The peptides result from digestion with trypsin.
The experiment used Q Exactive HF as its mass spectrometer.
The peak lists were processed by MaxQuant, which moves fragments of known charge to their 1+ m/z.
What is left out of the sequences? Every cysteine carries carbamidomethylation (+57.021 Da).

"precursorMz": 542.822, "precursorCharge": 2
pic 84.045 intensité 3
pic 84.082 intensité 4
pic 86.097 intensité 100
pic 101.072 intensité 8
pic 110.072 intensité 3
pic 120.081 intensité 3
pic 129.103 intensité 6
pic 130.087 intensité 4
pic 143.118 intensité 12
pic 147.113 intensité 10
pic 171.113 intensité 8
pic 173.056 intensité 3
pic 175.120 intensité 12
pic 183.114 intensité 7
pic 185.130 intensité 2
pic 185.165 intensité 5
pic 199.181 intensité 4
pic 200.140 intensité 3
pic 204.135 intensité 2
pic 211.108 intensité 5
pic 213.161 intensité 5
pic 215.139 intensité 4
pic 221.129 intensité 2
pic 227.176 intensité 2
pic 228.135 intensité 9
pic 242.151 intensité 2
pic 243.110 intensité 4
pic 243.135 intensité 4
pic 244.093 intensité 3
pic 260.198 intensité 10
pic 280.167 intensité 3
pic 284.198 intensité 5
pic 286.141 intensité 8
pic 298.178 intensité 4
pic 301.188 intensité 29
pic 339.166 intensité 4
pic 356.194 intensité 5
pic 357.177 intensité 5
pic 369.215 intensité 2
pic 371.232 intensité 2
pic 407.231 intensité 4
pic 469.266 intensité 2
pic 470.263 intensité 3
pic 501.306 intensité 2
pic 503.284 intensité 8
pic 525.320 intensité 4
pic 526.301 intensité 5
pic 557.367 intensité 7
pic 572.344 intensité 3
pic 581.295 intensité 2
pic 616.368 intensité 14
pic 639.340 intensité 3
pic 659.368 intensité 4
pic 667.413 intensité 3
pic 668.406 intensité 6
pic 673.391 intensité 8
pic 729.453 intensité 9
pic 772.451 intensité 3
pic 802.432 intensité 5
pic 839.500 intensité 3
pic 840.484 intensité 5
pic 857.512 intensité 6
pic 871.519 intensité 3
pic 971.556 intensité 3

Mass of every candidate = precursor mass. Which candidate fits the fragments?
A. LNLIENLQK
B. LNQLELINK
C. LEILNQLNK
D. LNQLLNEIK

The answer is D.

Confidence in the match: very high, 99%
Marked peaks: 84.045: imm. E-H2O, 84.082: imm. K-NH3, 86.097: imm. L/I, 101.072: imm. Q, 129.103: y1-H2O, 130.087: y1-NH3, 147.113: y1, 199.181: internal LL-CO, 200.140: a2, 211.108: b2-NH3, 215.139: internal EI-CO, 227.176: internal LL, 228.135: b2, 242.151: internal QL, 243.110: internal NQ, 243.135: internal EI, 244.093: internal NE, 260.198: y2, 339.166: b3-NH3, 356.194: b3, 357.177: internal LNE, 371.232: y3-H2O, 470.263: internal LLNE, 503.284: y4, 616.368: y5, 729.453: y6, 839.500: y7-H2O, 840.484: y7-NH3, 857.512: y7, 971.556: y8